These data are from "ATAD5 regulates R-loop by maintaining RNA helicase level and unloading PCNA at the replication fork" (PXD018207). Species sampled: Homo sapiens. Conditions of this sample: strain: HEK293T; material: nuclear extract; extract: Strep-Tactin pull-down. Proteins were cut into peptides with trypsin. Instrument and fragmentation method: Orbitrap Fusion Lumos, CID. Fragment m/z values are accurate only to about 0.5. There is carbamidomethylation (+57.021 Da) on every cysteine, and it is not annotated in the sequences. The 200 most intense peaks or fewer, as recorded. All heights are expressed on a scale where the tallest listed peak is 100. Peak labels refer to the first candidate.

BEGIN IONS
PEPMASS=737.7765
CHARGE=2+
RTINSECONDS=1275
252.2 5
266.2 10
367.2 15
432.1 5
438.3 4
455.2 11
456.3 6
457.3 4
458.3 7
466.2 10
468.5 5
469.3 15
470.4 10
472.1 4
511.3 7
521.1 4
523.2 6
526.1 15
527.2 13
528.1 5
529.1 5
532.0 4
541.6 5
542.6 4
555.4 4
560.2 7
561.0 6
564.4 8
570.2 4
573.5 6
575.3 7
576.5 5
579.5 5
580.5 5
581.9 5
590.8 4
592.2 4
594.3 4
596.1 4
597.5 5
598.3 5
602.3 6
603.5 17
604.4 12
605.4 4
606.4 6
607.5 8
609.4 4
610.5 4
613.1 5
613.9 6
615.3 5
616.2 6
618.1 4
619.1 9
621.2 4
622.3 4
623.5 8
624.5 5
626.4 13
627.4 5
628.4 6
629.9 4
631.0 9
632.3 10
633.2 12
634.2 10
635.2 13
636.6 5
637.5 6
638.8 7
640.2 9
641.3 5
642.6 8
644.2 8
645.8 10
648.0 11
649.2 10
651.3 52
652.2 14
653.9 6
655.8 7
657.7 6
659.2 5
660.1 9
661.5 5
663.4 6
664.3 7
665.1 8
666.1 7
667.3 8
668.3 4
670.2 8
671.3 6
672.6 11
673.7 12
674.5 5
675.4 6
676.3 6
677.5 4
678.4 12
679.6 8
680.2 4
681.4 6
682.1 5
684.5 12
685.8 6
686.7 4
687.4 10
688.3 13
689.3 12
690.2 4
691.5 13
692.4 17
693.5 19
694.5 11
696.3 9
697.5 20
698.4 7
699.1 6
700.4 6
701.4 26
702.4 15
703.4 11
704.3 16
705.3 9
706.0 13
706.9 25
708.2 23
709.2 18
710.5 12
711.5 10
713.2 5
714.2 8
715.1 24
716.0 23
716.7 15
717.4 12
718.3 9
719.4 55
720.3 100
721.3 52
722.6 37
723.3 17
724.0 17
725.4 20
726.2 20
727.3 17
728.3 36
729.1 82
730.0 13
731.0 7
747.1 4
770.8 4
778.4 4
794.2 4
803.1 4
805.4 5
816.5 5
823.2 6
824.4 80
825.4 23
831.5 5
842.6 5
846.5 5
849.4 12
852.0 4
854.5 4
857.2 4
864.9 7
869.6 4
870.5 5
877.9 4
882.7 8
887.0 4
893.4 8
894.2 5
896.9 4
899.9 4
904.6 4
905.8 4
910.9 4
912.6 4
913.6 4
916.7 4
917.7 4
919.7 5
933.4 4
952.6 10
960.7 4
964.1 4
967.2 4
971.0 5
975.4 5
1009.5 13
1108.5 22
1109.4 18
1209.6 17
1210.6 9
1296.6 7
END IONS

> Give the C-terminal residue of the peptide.
C = cysteine.

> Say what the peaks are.
y2+	266.2
y4+	466.2
b4+	523.2
y5+	626.4
y5+ 13C	627.4
b5-H2O+	633.2
b5+	651.3
b5+ 13C	652.2
precursor-H2O++	729.1
y7+	824.4
y7+ 13C	825.4
b7+	849.4
y8+	952.6
b8+	1009.5
b10+	1209.6
b10+ 13C	1210.6
b11+	1296.6

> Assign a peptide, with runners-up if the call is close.
TTCCQPTCLSSC
P(correct): 99%

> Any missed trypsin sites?
No missed sites.

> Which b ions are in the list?
b4, b5, b7, b8, b10 and b11.